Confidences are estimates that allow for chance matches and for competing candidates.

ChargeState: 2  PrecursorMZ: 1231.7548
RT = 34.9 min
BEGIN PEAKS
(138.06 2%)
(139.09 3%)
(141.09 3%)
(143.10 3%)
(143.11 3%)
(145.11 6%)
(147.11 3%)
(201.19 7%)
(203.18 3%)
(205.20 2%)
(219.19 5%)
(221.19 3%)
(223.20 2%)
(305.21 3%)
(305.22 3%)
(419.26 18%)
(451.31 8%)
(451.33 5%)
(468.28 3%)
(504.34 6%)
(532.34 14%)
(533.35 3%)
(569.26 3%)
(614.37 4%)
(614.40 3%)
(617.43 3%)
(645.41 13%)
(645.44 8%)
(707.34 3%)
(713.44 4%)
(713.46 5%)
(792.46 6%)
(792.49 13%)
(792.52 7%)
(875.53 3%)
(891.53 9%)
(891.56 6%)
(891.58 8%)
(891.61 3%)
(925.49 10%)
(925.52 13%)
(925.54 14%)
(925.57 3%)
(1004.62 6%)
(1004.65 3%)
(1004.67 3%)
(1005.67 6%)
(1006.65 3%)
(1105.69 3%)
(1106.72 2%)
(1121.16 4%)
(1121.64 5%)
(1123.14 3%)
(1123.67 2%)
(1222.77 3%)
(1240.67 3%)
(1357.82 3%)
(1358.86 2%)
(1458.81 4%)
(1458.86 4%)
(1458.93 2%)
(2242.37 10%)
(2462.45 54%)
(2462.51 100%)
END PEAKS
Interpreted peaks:
| m/z | ion |
|---|---|
| 305.21 | whole tag |
| 419.26 | b1 |
| 451.31 | y1 |
| 504.34 | a2 |
| 532.34 | b2 |
| 614.37 | y2 |
| 617.43 | a3 |
| 645.44 | b3 |
| 713.46 | y3 |
| 792.49 | b4 |
| 875.53 | b10 2+ |
| 891.56 | b5 |
| 925.52 | y5 |
| 1004.65 | b6 |
| 1105.69 | b7 |
| 1222.77 | p-H2O 2+ |
| 1357.82 | y6 |
| 1458.86 | y7 |
| 2462.51 | p |
Putative peptide: [+304.2054]-NILFVITK[+304.2054]PDVYK[+304.2054] (firm, 99%)
Modified residues: an iTRAQ 8-plex tag on the N-terminus, an iTRAQ 8-plex tag on K8 and an iTRAQ 8-plex tag on K13
Molecular formula: C96[13C]21H192N25[15N]3O28
Calculated monoisotopic mass: 2461.5076 Da
Backbone bonds with an ion: 11 of 12
Protein's organism: Felis catus
Observed mass: 2461.495 Da
Order not shown by the fragments: P9-D10

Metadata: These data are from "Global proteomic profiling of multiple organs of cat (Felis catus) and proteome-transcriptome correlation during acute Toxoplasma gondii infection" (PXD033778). Organism: Felis catus. The sample: time: 7 days post-infection. Digestion of the proteins employed trypsin. Spectra were acquired on TripleTOF 5600.